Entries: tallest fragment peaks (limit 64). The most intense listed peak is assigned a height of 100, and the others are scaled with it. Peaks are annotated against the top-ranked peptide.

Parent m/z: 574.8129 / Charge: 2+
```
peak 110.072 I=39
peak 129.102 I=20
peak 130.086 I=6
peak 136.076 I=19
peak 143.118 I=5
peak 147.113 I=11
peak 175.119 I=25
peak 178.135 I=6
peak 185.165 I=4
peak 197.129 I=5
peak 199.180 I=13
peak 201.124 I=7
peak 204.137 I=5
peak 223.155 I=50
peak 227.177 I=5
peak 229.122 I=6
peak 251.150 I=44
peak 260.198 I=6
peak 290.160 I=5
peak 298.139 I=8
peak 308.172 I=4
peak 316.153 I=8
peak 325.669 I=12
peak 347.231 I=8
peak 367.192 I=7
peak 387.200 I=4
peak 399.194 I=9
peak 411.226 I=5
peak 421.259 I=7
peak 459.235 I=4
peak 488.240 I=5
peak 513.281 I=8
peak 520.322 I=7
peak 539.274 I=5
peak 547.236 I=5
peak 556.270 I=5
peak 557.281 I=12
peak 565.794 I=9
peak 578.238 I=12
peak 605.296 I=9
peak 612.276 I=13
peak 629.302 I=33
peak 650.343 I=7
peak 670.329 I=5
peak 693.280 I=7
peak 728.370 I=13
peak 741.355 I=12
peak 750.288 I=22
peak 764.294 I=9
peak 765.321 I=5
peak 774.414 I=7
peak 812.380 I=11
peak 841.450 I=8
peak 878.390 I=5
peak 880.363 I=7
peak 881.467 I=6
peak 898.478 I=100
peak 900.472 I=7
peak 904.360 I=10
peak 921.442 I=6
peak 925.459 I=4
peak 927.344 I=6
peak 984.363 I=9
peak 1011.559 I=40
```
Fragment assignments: 175.119 (y1), 629.302 (y5), 728.370 (y6), 841.450 (y7), 898.478 (y8), 1011.559 (y9), 251.150 (b2), 308.172 (b3), 421.259 (b4), 520.322 (b5), 612.276 (y5-NH3), 290.160 (b3-H2O), 223.155 (a2), 197.129 (internal VP), 110.072 (imm(H))
Candidate peptides: {"HLGLVPNNER": "99%"}
Modifications: none
Calculated monoisotopic mass: 1147.6098 Da
Error: +1.3 ppm
Matched intensity: 50%
Backbone bonds with an ion: 6 of 9
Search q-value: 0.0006
Observed mass: 1147.611 Da

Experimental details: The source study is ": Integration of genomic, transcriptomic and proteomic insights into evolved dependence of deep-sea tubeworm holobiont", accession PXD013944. Sample details: organism: Paraescarpia echinospica with endosymbiont; material: trophosome; setting: deep-sea cold seep. Proteins were subjected to digestion with trypsin. Spectrometer: LTQ Orbitrap.